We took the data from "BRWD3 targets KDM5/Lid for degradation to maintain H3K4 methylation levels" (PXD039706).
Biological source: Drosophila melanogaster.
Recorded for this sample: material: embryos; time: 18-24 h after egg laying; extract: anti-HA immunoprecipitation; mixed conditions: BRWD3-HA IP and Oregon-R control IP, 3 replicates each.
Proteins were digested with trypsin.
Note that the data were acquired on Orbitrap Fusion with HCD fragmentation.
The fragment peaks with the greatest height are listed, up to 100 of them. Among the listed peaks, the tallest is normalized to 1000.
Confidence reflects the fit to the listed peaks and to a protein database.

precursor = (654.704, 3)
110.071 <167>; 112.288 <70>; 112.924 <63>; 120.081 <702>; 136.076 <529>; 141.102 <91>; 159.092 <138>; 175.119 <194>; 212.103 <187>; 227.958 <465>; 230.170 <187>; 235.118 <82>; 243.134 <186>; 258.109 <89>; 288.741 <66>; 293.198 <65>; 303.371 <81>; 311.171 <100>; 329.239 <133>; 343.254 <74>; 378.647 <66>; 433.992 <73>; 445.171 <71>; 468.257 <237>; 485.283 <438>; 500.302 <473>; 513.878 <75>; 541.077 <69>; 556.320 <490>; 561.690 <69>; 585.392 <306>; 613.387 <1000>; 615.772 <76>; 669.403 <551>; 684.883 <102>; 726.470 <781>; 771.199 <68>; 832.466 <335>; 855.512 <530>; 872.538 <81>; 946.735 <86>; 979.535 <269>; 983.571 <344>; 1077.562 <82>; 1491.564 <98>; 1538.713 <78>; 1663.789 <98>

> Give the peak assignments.
ion	m/z
y1	175.119
y4	485.283
y5	556.320
y6	669.403
y7	832.466
y8	979.535
b1	329.239
b3	500.302
b4	613.387
b5	726.470
b6	855.512
b7	983.571
y4-NH3	468.257
a4	585.392
int PN	212.103
int LE	243.134
int EQ	258.109
int PNV	311.171
immonium F	120.081
immonium Y	136.076
cleaved tag	230.170

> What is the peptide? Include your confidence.
[+229.1629]-VNGILEQFYLAPNVR - 99%

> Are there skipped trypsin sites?
No missed sites.

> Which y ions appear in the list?
y1, y4, y5, y6, y7 and y8.